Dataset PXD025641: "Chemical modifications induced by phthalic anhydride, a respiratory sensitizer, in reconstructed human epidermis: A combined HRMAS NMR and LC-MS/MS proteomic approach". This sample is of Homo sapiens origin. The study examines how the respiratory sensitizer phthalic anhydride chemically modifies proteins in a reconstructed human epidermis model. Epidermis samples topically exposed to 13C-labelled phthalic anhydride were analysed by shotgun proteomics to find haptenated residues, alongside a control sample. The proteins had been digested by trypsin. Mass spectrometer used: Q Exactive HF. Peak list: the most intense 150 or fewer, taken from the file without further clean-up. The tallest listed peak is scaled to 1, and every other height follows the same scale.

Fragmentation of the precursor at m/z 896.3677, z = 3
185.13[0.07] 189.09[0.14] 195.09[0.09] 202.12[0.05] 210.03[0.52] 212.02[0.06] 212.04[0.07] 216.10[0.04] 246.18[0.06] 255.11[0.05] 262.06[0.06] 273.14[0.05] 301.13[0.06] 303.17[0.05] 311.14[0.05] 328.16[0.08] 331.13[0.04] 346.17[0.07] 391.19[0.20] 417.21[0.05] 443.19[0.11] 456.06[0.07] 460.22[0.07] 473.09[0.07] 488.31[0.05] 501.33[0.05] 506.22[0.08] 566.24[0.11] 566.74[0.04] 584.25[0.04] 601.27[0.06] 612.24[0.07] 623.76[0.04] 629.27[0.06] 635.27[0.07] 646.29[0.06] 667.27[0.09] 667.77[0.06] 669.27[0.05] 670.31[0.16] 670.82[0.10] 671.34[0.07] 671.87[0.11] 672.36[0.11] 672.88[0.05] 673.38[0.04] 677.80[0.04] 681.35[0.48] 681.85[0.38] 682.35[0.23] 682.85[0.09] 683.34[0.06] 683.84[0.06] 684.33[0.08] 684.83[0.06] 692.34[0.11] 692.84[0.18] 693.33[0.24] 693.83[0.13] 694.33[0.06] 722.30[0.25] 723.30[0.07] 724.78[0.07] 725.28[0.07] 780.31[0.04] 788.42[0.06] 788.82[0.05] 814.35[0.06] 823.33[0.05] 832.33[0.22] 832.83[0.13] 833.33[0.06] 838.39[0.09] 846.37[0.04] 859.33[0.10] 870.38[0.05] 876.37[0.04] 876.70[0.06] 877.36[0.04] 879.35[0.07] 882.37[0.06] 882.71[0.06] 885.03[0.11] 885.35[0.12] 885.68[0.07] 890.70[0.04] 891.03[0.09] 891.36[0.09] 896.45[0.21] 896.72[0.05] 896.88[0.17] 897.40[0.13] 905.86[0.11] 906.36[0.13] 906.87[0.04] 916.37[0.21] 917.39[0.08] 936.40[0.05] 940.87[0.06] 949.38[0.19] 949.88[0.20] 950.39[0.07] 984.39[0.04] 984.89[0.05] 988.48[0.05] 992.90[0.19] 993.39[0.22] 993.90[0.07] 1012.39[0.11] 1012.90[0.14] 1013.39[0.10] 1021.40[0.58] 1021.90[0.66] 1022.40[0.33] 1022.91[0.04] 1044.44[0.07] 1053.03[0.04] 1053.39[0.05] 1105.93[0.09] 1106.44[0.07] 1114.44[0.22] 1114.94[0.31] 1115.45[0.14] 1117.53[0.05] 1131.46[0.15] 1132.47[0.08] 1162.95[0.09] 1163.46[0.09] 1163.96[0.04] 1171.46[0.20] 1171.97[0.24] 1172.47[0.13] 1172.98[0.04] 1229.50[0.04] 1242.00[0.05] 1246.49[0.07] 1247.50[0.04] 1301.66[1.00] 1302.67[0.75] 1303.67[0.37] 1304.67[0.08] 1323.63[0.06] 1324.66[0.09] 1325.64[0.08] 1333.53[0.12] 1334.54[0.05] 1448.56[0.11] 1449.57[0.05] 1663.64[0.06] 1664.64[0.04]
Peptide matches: {"TSR[Deamidated]NWGSSFSQDSDSQGHSEDSER": 0.90}
Modified residues: citrullination on R3; Chemical formula: C106H155N35O48; Error: +1.8 ppm; Intensity explained: 49%; Bonds covered: 19 of 23; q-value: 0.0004; Protein: Filaggrin (FLG, P20930); Protein positions: 2559-2582; Measured neutral mass: 2686.081 Da; Order not shown by the fragments: T1-S2, G17-H18, S22-R24
Assignments:
mz,ion
189.09,b2
195.09,GH internal
216.10,SQ internal
273.14,NW-CO internal
301.13,NW internal
328.16,b3-H2O
331.13,SQD internal
346.17,b3
391.19,y3
443.19,b4-NH3
460.22,b4
506.22,y4
566.24,y10++
566.74,y10++ iso1
623.76,y11++
629.27,b5-NH3
635.27,y5
646.29,b5
667.27,y12++
667.77,y12++ iso1
669.27,b12-NH3++
677.80,b12++
722.30,y6
723.30,y6 iso1
724.78,y13++
725.28,y13++ iso1
780.31,y14-NH3++
788.82,y14++
823.33,y15-H2O++
832.33,y15++
832.83,y15++ iso1
833.33,y15++ iso2
877.36,b16-H2O++
890.70,precursor-NH3+++
905.86,y16++
906.36,b17-NH3++
916.37,y8
917.39,y8 iso1
940.87,y17-NH3++
949.38,y17++
949.88,y17++ iso1
984.39,y18-NH3++
984.89,y18-NH3++ iso1
992.90,y18++
993.39,y18++ iso1
993.90,y18++ iso2
1012.39,y19-H2O++
1012.90,y19-H2O++ iso1
1021.40,y19++
1021.90,y19++ iso1
1022.40,y19++ iso2
1022.91,y19++ iso3
1044.44,y9
1105.93,y20-NH3++
1106.44,y20-NH3++ iso1
1114.44,y20++
1114.94,y20++ iso1
1115.45,y20++ iso2
1131.46,y10
1132.47,y10 iso1
1162.95,y21-NH3++
1163.46,y21-NH3++ iso1
1163.96,y21-NH3++ iso2
1171.46,y21++
1171.97,y21++ iso1
1172.47,y21++ iso2
1172.98,y21++ iso3
1246.49,y11
1247.50,y11 iso1
1333.53,y12
1334.54,y12 iso1
1448.56,y13
1449.57,y13 iso1
1663.64,y15
1664.64,y15 iso1